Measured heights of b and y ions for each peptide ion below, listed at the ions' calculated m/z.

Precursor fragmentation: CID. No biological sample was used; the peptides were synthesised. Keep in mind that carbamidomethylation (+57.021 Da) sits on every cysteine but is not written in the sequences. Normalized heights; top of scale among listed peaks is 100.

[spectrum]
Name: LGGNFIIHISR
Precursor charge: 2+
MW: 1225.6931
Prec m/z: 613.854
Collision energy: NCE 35
# mz  RA (%)  Annotation
1113.616  5  y10
1056.595  2  y9
1052.589  9  b10
999.573  7  y8
965.557  24  b9
885.531  30  y7
852.473  26  b8
738.462  58  y6
715.414  14  b7
625.378  96  y5
602.330  44  b6
557.312  60  y10²⁺
528.801  35  y9²⁺
512.294  100  y4
500.290  21  y8²⁺
489.246  25  b5
483.282  8  b9²⁺
443.269  4  y7²⁺
375.235  37  y3
342.177  14  b4
313.193  2  y5²⁺
262.151  15  y2
228.134  2  b3
175.119  4  y1

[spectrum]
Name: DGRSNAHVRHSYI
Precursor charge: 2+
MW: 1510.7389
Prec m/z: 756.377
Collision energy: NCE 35
# mz  RA (%)  Annotation
1339.698  1  y11
1183.597  3  y10
1096.565  2  y9
993.497  3  b9
982.522  2  y8
911.485  1  y7
837.396  2  b8
774.426  1  y6
738.328  9  b7
698.863  100  y12²⁺
690.829  9  b12²⁺
675.357  4  y5
670.353  3  y11²⁺
609.298  1  b11²⁺
601.269  3  b6
565.782  1  b10²⁺
548.786  1  y9²⁺
530.232  1  b5
519.256  2  y4
497.252  2  b9²⁺
456.246  1  y7²⁺
416.189  1  b4
387.716  1  y6²⁺
382.197  1  y3
369.668  1  b7²⁺
329.157  1  b3
301.138  1  b6²⁺
295.165  1  y2

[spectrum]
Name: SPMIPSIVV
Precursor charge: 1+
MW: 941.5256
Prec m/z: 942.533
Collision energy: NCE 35
# mz  RA (%)  Annotation
855.501  1  y8
825.454  45  b8
758.448  3  y7
726.385  55  b7
627.408  9  y6
613.301  5  b6
526.269  2  b5
514.324  100  y5
429.217  15  b4
330.239  1  y3
316.133  2  b3

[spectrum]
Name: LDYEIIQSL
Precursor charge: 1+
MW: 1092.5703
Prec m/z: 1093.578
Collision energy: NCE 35
# mz  RA (%)  Annotation
980.494  2  y8
962.483  87  b8
875.451  79  b7
865.467  4  y7
747.392  100  b6
702.403  10  y6
634.308  85  b5
573.361  5  y5
521.224  29  b4
460.277  6  y4
392.182  1  b3
347.193  2  y3

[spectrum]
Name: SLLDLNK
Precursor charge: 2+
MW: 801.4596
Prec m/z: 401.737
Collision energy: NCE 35
# mz  RA (%)  Annotation
715.435  1  y6
656.361  1  b6
602.351  100  y5
542.318  1  b5
489.267  14  y4
429.234  2  b4
374.240  3  y3
358.221  1  y6²⁺
314.207  5  b3
301.679  2  y5²⁺
261.156  1  y2
245.137  1  y4²⁺
201.123  32  b2
147.113  1  y1

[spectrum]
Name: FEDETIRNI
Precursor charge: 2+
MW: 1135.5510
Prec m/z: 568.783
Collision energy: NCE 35
# mz  RA (%)  Annotation
1005.464  7  b8
989.490  5  y8
891.421  28  b7
860.447  100  y7
745.420  17  y6
735.320  10  b6
622.235  9  b5
616.378  36  y5
521.188  16  b4
515.330  29  y4
503.235  35  b8²⁺
495.249  6  y8²⁺
446.214  4  b7²⁺
430.727  1  y7²⁺
402.246  47  y3
392.145  16  b3
373.214  1  y6²⁺
277.118  41  b2
258.169  1  y4²⁺
246.145  9  y2

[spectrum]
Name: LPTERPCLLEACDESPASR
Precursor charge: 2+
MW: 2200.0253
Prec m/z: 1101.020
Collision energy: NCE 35
# mz  RA (%)  Annotation
1990.896  1  y17
1939.889  1  b17
1868.852  1  b16
1771.799  7  b15
1684.767  25  b14
1604.704  37  y14
1555.724  100  b13
1507.652  2  y13
1440.697  2  b12
1347.621  6  y12
1280.667  5  b11
1234.537  8  y11
1209.630  38  b10
1121.453  7  y10
1080.587  11  b9
1044.478  4  y18²⁺
995.951  33  y17²⁺
992.410  51  y9
970.448  2  b17²⁺
967.503  5  b8
945.428  5  y16²⁺
921.373  6  y8
886.403  1  b15²⁺
880.906  55  y15²⁺
854.419  2  b7
842.887  2  b14²⁺
802.856  2  y14²⁺
778.366  1  b13²⁺
761.342  5  y7
754.329  1  y13²⁺
720.852  1  b12²⁺
694.388  1  b6
674.314  1  y12²⁺
646.315  91  y6
605.318  1  b10²⁺
597.336  14  b5
561.230  1  y10²⁺
517.273  41  y5
441.234  2  b4
430.241  10  y4
333.188  1  y3
312.192  1  b3

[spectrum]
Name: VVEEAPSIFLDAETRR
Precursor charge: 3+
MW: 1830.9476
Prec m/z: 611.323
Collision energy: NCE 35
# mz  RA (%)  Annotation
1007.527  1  y8
866.947  3  y15²⁺
829.425  1  b15²⁺
825.435  1  b8
817.413  100  y14²⁺
752.891  16  y13²⁺
688.370  4  y12²⁺
652.852  11  y11²⁺
632.347  1  y5
604.325  1  y10²⁺
561.310  1  y4
560.809  1  y9²⁺
528.266  2  b5
504.267  5  y8²⁺
457.229  1  b4
432.268  1  y3
430.733  1  y7²⁺
374.191  1  y6²⁺
331.220  1  y2
328.187  1  b3
316.677  1  y5²⁺
281.159  1  y4²⁺
199.144  4  b2

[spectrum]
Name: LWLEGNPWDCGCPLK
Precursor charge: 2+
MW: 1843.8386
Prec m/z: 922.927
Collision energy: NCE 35
# mz  RA (%)  Annotation
1698.740  3  b14
1585.656  1  b13
1545.682  8  y13
1488.604  11  b12
1432.598  14  y12
1328.573  2  b11
1303.556  32  y11
1271.551  2  b10
1246.534  12  y10
1132.491  100  y9
1111.521  8  b9
1035.439  6  y8
996.494  3  b8
866.385  6  y14²⁺
849.359  13  y7
810.414  1  b7
773.345  40  y13²⁺
734.332  18  y6
716.803  1  y12²⁺
713.362  17  b6
652.282  2  y11²⁺
623.771  1  y10²⁺
599.319  3  b5
574.302  6  y5
566.749  4  y9²⁺
542.297  6  b4
518.223  1  y8²⁺
517.280  3  y4
425.183  1  y7²⁺
413.255  4  b3
357.250  10  y3
300.171  8  b2
260.197  1  y2

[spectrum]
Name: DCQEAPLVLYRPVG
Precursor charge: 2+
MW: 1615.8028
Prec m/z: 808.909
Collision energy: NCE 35
# mz  RA (%)  Annotation
1442.710  1  b12
1345.657  24  b11
1341.753  3  y12
1213.694  7  y11
1189.556  29  b10
1084.651  22  y10
1026.492  30  b9
1013.614  100  y9
916.561  2  y8
913.408  70  b8
814.340  3  b7
803.477  7  y7
771.393  20  b13²⁺
751.395  3  y13²⁺
721.858  5  b12²⁺
704.409  100  y6
701.256  2  b6
673.332  6  b11²⁺
671.380  7  y12²⁺
607.351  1  y11²⁺
604.203  38  b5
591.325  39  y5
542.829  1  y10²⁺
533.166  12  b4
507.311  1  y9²⁺
428.262  31  y4
404.123  4  b3
402.242  1  y7²⁺
276.065  3  b2
272.160  8  y3

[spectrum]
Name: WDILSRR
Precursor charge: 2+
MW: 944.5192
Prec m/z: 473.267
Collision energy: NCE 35
# mz  RA (%)  Annotation
771.415  8  b6
759.447  1  y6
644.420  2  y5
615.314  1  b5
531.336  5  y4
528.282  1  b4
418.252  6  y3
415.198  4  b3
380.227  3  y6²⁺
331.220  1  y2
322.714  100  y5²⁺
302.114  6  b2
266.172  2  y4²⁺
175.119  7  y1

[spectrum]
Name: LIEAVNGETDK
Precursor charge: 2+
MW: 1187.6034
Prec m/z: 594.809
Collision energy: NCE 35
# mz  RA (%)  Annotation
1075.527  1  y10
1042.505  5  b10
962.443  100  y9
927.478  2  b9
833.400  30  y8
826.430  4  b8
762.363  25  y7
697.388  1  b7
663.294  33  y6
640.366  6  b6
549.251  17  y5
538.267  5  y10²⁺
526.324  17  b5
492.230  3  y4
481.725  10  y9²⁺
427.255  11  b4
417.204  1  y8²⁺
363.187  6  y3
356.218  9  b3
332.151  1  y6²⁺
275.129  1  y5²⁺
262.140  2  y2
227.175  20  b2

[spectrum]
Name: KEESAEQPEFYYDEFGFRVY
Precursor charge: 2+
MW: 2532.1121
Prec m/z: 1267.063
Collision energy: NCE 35
# mz  RA (%)  Annotation
1195.542  49  y9
1176.526  32  b19²⁺
1175.521  40  b10
1138.495  2  y18²⁺
1126.992  21  b18²⁺
1032.479  33  y8
1030.457  1  y16²⁺
1028.453  19  b9
975.407  8  b16²⁺
930.417  2  y14²⁺
917.452  100  y7
899.411  18  b8
873.362  3  b14²⁺
866.388  4  y13²⁺
802.358  39  b7
788.409  35  y6
753.340  2  y11²⁺
751.328  1  b12²⁺
674.299  22  b6
641.341  25  y5
588.264  1  b10²⁺
584.319  6  y4
545.257  6  b5
474.219  2  b4
437.251  3  y3
387.187  1  b3

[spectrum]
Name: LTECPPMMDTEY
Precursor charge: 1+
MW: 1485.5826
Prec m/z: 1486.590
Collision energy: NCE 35
# mz  RA (%)  Annotation
1373.506  1  y11
1305.516  20  b11
1272.458  4  y10
1176.473  6  b10
1143.416  17  y9
1075.426  8  b9
983.385  100  y8
960.399  10  b8
886.332  4  y7
829.358  5  b7
698.318  1  b6
658.239  1  y5
601.265  1  b5
504.212  1  b4